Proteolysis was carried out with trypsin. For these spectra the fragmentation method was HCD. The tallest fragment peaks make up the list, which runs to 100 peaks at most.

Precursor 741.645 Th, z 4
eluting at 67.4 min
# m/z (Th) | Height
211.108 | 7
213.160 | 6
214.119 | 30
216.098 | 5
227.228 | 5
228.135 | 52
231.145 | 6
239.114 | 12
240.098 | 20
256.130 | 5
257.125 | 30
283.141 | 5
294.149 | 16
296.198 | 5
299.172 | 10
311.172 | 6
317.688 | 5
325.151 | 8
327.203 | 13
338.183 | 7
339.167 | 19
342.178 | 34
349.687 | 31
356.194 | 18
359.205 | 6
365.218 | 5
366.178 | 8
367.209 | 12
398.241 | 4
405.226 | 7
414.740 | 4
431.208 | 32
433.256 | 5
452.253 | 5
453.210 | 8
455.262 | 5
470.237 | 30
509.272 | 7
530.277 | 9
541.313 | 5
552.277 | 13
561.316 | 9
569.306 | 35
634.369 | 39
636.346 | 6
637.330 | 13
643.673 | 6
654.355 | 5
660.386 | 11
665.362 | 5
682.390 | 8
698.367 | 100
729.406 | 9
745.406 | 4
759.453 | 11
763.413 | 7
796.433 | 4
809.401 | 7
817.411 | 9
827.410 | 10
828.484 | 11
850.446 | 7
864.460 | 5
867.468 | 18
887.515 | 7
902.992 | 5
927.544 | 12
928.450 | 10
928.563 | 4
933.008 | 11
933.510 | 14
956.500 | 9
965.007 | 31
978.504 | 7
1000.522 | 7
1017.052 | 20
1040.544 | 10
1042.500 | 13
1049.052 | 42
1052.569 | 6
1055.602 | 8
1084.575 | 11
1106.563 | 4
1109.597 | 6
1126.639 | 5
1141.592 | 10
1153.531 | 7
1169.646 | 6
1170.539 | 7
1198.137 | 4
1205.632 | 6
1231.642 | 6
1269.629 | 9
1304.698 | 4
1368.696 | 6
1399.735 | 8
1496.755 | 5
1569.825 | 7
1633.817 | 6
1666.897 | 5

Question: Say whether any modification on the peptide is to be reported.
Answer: Yes. To be listed: oxidation on M26.

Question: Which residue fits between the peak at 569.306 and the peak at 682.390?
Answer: Spacing 113.084 -> leucine or isoleucine (L/I), residue mass 113.084.

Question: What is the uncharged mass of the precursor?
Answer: Taking the proton mass 1.00728 off the m/z and then multiplying by 4 gives 2962.551 Da.

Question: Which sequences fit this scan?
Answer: {"NVQQVINAPAPVVHQVVQNTEPAVHM(+15.99)K": "99%"}

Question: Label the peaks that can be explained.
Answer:
y2+: 294.149
y3+: 431.208
y4+: 530.277
y6+: 698.367
y6++: 349.687
y7+: 827.410
y8+: 928.450
y9+: 1042.500
y11+: 1269.629
y12+: 1368.696
y13+: 1496.755
y14+: 1633.817
y14++: 817.411
y17++: 965.007
y17+++: 643.673
y18++: 1000.522
y19++: 1049.052
y20++: 1084.575
y21++: 1141.592
y22++: 1198.137
b2+: 214.119
b3+: 342.178
b4+: 470.237
b5+: 569.306
b6+: 682.390
b7+: 796.433
b8+: 867.468
y3-CH4SO+: 367.209
y6-CH4SO+: 634.369
y6-CH4SO++: 317.688
y7-CH4SO+: 763.413
y7-H2O+: 809.401
y8-CH4SO+: 864.460
y9-CH4SO+: 978.504
y10-CH4SO+: 1106.563
y10-NH3+: 1153.531
y11-CH4SO+: 1205.632
y12-CH4SO+: 1304.698
y14-CH4SO+: 1569.825
y17-CH4SO++: 933.008
y17-NH3++: 956.500
y19-CH4SO++: 1017.052
y19-NH3++: 1040.544
y20-CH4SO++: 1052.569
y21-CH4SO++: 1109.597
b3-NH3+: 325.151
b4-NH3+: 453.210
b5-NH3+: 552.277
b6-NH3+: 665.362
b8-NH3+: 850.446
a5+: 541.313
int. VI: 213.160
int. NT: 216.098
int. VQ: 228.135
int. QQ: 257.125
int. NAP: 283.141
int. PVV: 296.198
int. INA: 299.172
int. VIN: 327.203
int. VQQ: 356.194
int. PAPV: 365.218
int. VINA: 398.241
int. PAVH: 405.226
int. PVVH: 433.256
int. VQQV: 455.262
int. PVVHQ: 561.316
int. PVVHQV: 660.386
y17-CH4SO++ 13C: 933.510

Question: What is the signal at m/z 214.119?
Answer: Assignment for m/z 214.119: b2+, i.e. the first 2 residues (NV), charge 1+.

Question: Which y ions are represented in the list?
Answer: y2, y3, y4, y6, y7, y8, y9, y11, y12, y13, y14, y17, y18, y19, y20, y21 and y22.

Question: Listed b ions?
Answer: b2, b3, b4, b5, b6, b7 and b8.